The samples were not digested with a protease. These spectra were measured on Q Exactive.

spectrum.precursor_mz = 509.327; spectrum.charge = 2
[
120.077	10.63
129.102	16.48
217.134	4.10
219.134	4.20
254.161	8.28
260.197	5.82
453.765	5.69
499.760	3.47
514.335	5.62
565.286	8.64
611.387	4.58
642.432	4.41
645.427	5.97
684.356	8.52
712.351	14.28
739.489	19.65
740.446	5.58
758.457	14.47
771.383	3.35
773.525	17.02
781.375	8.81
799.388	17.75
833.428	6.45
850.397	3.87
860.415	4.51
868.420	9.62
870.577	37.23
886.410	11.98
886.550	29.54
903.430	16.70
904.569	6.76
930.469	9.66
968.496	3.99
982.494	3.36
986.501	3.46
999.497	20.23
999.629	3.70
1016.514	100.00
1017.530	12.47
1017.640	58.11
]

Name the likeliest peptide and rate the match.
{"FPKKASVKL": "99%"}

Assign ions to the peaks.
260.197 (y2), 645.427 (y6), 773.525 (y7), 870.577 (y8), 758.457 (b7), 886.550 (b8), 740.446 (b7-H2O), 217.134 (a2), 1017.640 (p), 611.387 (internal PKKASV)
Probably mixed in: SPSRHFSSL (2+, m/z 509.26): 219.134 (y2), 565.286 (b5), 712.351 (b6), 799.388 (b7), 833.428 (y7)